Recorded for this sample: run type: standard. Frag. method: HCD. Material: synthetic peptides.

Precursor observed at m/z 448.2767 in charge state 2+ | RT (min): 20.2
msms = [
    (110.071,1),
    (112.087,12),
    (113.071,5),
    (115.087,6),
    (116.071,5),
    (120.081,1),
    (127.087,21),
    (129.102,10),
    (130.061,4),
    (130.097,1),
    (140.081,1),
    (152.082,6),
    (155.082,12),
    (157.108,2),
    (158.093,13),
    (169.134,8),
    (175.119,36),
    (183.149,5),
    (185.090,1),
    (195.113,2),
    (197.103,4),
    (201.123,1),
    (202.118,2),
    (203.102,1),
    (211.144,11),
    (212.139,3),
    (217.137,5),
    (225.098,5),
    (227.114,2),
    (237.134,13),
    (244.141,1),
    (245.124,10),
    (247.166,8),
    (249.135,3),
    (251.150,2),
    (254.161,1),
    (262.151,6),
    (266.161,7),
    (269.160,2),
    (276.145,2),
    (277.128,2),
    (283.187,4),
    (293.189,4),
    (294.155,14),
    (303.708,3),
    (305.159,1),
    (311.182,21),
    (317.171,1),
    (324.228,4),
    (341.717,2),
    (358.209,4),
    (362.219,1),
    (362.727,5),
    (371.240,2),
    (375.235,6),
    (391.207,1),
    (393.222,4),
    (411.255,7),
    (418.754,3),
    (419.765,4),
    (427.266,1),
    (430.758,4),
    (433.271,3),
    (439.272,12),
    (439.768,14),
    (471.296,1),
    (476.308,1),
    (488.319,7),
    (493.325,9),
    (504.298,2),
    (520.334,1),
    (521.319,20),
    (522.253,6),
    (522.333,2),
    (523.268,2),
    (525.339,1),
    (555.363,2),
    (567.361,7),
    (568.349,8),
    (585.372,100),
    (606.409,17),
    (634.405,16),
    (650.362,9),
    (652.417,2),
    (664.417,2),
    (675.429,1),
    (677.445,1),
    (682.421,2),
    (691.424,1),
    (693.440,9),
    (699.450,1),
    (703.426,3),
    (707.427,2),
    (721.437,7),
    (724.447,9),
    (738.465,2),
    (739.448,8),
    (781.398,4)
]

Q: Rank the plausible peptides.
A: GPRPLLSR
Confidence in the match: almost certain

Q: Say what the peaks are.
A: 175.119 (y1+); 262.151 (y2+); 375.235 (y3+); 488.319 (y4+); 585.372 (y5+); 293.189 (y5++); 371.240 (y6++); 419.765 (y7++); 155.082 (b2+); 311.182 (b3+); 521.319 (b5+); 634.405 (b6+); 721.437 (b7+); 157.108 (y1-H2O+); 158.093 (y1-NH3+); 244.141 (y2-H2O+); 245.124 (y2-NH3+); 358.209 (y3-NH3+); 471.296 (y4-NH3+); 567.361 (y5-H2O+); 568.349 (y5-NH3+); 724.447 (y6-NH3+); 362.727 (y6-NH3++); 411.255 (y7-NH3++); 294.155 (b3-NH3+); 391.207 (b4-NH3+); 504.298 (b5-NH3+); 703.426 (b7-H2O+); 127.087 (a2+); 283.187 (a3+); 493.325 (a5+); 606.409 (a6+); 693.440 (a7+); 439.272 (p-H2O++); 439.768 (p-NH3++); 183.149 (int PL-CO); 201.123 (int LS); 211.144 (int PL); 254.161 (int PR); 324.228 (int PLL); 664.417 (int PRPLLS); 112.087 (immonium R-NH3)

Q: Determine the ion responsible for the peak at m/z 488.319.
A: m/z 488.319 corresponds to y4+, i.e. the last 4 residues (LLSR), charge 1+.